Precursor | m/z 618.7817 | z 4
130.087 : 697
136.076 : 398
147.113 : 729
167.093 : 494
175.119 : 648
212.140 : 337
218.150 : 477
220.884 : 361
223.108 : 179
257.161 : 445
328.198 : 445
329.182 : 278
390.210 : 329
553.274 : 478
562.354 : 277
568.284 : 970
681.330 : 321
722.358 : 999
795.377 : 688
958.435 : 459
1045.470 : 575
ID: (cam)-RPGAEPGHEGSTGHSYNQYSQR
Certainty: unlikely, 35%
What each peak is:
- imm Y, 136.076
- y1+, 175.119
- y3+, 390.210
- y4+, 553.274
- b5+, 568.284
- y5+, 681.330
- b7+, 722.358
- y6+, 795.377
- y7+, 958.435

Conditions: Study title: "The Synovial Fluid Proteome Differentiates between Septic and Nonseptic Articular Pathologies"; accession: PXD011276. The material is from Equus caballus. Sample details: material: synovial fluid; health: healthy; collection: post mortem, abattoir; extract: ProteoMiner low-abundance protein enrichment, on-bead tryptic digest. Proteins were cut into peptides with trypsin. Instrument: Q Exactive.